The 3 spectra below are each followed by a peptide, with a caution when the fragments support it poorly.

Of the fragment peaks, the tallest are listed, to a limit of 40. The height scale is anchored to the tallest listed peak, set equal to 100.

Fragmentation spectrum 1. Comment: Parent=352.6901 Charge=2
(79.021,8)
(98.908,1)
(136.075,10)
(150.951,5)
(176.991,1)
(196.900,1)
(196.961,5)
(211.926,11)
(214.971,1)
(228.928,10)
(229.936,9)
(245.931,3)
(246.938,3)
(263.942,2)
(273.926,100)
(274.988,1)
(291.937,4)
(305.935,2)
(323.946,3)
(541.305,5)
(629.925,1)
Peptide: not identified

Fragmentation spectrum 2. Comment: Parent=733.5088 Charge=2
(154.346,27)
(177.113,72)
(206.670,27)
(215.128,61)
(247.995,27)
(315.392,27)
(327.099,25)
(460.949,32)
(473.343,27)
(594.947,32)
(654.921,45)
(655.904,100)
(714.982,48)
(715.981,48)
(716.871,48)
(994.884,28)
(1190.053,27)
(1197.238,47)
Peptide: unknown

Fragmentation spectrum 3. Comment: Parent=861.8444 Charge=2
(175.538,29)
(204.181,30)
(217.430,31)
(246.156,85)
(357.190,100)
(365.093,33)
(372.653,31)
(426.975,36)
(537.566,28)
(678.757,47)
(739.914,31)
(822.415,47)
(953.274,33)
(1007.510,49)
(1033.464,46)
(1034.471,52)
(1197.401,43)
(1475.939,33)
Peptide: unassigned

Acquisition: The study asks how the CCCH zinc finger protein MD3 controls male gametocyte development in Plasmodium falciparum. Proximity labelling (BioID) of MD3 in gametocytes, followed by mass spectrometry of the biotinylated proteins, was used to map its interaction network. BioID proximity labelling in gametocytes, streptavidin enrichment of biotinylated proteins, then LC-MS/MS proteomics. The sample: organism: Plasmodium falciparum. The peptides result from digestion with trypsin. Fragmentation = HCD.